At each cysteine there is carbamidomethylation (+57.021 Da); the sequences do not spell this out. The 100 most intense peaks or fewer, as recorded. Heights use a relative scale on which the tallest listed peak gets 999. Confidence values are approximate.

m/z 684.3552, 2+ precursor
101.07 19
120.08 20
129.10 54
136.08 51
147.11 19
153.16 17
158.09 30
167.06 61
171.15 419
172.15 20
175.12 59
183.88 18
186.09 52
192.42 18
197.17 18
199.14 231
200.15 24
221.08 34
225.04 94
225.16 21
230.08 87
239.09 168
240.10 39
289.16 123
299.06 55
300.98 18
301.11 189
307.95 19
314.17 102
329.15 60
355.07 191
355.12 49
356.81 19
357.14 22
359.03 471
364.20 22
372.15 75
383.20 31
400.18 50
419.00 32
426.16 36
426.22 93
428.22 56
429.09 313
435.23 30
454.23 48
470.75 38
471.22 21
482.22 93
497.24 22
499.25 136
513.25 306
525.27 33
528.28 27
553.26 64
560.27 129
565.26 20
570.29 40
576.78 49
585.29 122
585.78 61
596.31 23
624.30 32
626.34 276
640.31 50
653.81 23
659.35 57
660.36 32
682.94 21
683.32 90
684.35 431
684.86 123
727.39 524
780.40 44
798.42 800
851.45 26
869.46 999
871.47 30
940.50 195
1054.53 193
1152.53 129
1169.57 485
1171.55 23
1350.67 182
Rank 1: VVDNAAATLSHGGR
Match confidence: 0.99
Modified residues: none | Chemical formula: C56H94N20O20 | Error: +0.4 ppm | Explained intensity: 70% | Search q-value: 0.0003 | Residues whose order the peaks leave open: none
Ions assigned:
158.09: y1-17
171.15: a2
172.15: a2 13C
175.12: y1
186.09: NA internal
199.14: b2
200.15: b2 13C
230.08: DN internal
289.16: y3
301.11: DNA internal
314.17: b3
329.15: VDN internal
364.20: y7^2
372.15: DNAA internal
426.22: y4
428.22: b4
435.23: y9^2
470.75: y10^2
482.22: b5-17
499.25: b5
513.25: y5
553.26: b6-17
560.27: b12-17^2
570.29: b6
576.78: y12-17^2
585.29: y12^2
624.30: b7-17
626.34: y6
684.35: precursor^2
727.39: y7
798.42: y8
851.45: y9-18
869.46: y9
940.50: y10
1054.53: y11
1152.53: y12-17
1169.57: y12

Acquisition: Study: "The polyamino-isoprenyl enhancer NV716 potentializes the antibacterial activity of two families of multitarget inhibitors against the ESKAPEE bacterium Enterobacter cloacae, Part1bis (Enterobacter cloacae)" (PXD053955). The sample comes from Enterobacter cloacae. Experimental condition: strain: ATCC 23355; material: cell lysate; extract: streptavidin enrichment of click-labelled proteins. Digestion protease: trypsin. These spectra were measured on Q Exactive Plus. Note that fragments of known charge are reported as if singly charged.